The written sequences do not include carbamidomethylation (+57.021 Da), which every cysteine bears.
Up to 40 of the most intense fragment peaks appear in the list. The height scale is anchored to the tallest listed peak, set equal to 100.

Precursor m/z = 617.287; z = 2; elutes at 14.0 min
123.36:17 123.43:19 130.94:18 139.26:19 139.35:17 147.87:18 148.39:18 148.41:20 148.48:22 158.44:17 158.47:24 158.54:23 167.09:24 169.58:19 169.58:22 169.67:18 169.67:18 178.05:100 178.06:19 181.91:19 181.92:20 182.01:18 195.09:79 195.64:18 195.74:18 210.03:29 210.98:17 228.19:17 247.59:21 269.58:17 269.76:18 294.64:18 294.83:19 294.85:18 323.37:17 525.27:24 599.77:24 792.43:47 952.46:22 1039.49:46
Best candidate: GHSCPAVSGAYK (prob. 80%); alternatively something else (prob. 20%)
Fragment matches: b2+ = 195.09 | y8+ = 792.43 | y10+ = 1039.49 | a2+ = 167.09 | y5+ = 525.27 | y9+ = 952.46

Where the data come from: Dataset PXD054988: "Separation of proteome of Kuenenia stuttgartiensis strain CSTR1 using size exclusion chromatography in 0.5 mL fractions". Organism(s): Candidatus Kuenenia stuttgartensis. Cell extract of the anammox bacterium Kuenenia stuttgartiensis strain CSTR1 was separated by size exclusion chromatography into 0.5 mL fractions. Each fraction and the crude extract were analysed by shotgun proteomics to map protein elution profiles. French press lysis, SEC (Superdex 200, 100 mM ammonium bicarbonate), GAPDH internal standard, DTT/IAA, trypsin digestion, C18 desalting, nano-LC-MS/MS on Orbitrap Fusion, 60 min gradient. Conditions of this sample: run type: fraction series; strain: CSTR1; material: cell extract; extract: size exclusion fraction F18 (0.5 mL); fraction: F18. The digestion used trypsin. The fragmentation method was HCD, and the measurements were made on Orbitrap Fusion.